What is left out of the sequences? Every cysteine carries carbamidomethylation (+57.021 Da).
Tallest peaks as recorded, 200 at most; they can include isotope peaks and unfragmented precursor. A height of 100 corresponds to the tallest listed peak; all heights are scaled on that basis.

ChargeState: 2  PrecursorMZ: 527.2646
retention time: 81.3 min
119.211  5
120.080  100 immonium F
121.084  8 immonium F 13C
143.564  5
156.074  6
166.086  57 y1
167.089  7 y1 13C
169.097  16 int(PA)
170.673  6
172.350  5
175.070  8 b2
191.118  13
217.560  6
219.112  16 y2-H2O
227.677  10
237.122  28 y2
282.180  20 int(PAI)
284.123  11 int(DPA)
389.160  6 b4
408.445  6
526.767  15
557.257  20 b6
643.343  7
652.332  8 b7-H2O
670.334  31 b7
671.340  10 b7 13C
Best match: SSVDPAIFAF
Estimated confidence: confident, 99%
PTMs: none | Calculated mass: 1052.5179 Da | Error: -3.0 ppm | Backbone bonds with an ion: 6 of 9 | Order not shown by the fragments: V3-D4, P5-A6

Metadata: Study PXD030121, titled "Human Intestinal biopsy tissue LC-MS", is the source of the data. Species of origin: Homo sapiens. The sample: material: colon biopsy tissue; clinical group: severe ulcerative colitis; treatment: none (no infliximab history). Proteins were cut into peptides with trypsin. Fragmentation was carried out by HCD, with Orbitrap Exploris 480 as the instrument.